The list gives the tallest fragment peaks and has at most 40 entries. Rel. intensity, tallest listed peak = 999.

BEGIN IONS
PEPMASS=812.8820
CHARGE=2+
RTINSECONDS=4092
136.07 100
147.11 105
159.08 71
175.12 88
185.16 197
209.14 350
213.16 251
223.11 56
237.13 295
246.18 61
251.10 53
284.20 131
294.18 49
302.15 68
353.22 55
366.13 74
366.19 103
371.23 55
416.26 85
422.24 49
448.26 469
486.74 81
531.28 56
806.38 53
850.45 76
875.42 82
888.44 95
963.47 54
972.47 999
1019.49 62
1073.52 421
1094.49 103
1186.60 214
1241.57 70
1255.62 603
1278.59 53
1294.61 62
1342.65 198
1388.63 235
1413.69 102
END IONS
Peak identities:
  147.11 y(1)
  246.18 y(2)
  1094.49 y(9)
  1241.57 y(10)
  1388.63 y(11)
  237.13 b(2)
  366.19 b(3)-H2O
  209.14 a(2)
Call: HVFFMNSC[Carbamidomethyl]NLEVK
ID confidence: near certain, 99%
Modifications: carbamidomethylation on C8
Formula: C72H109N19O20S2
Error: -2.7 ppm
Intensity explained: 21%
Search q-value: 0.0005
Protein match: Choline transporter-like protein 3 (SLC44A3, Q8N4M1)
Residues: 94-106
Order taken from the database: H1-V2, M5-E11

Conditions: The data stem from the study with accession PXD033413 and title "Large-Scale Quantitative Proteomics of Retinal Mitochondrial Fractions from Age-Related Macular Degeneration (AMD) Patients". Sample origin: Homo sapiens. Recorded for this sample: material: retinal pigment epithelium, organelle-enriched fraction; clinical group: early AMD (Minnesota Grading System stage 2). Digest: trypsin. Instrument used: Orbitrap Fusion Lumos.